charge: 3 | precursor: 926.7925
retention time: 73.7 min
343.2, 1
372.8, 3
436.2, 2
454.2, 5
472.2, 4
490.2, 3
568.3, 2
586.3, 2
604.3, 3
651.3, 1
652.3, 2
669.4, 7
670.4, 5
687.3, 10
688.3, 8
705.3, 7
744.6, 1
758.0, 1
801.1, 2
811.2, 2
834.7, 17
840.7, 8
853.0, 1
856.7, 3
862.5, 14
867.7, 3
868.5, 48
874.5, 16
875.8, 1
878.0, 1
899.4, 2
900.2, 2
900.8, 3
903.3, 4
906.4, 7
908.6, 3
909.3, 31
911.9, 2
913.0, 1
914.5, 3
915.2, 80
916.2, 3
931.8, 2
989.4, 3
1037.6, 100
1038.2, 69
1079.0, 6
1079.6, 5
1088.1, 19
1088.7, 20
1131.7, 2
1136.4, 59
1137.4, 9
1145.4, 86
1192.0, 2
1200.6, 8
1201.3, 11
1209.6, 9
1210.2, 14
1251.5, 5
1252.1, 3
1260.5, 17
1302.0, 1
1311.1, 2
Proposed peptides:
* SATTENTPDGAIIFSTEAIDQDLRGR (very high, 99%)
Modified residues: none | Elemental formula: C116H188N34O45 | Cleavages seen: 13 of 25 | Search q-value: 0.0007 | Protein match: Protocadherin Fat 4 (CGI_10011029, K1QB61) | Position in protein: 2459-2484 | Species: Magallana gigas | Precursor neutral mass: 2777.356 Da | Order not fixed by the main ion series: S1-A2, I13-E17, A18-D20, Q21-R26
Ion assignments:
372.8: y6++
811.2: y14++
867.7: y15++ +I
903.3: y16++ +A
931.8: y17++ +G
989.4: y18++ +D
1037.6: y19++ +P
1088.1: y20++ +T
1145.4: y21++ +N
1209.6: y22++ +E
1260.5: y23++ +T
874.5: y24+++ +T
490.2: b5
604.3: b6 +N
705.3: b7 +T
868.5: b17++
1079.0: y20-H2O++
1200.6: y22-H2O++
472.2: b5-H2O
586.3: b6-H2O
687.3: b7-H2O

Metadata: Organism(s): Magallana gigas. The sample: material: gill mitochondria. Proteins were digested with trypsin. MS2 fragmentation method: CID. Low-resolution MS/MS; allow 0.5 m/z on fragment masses.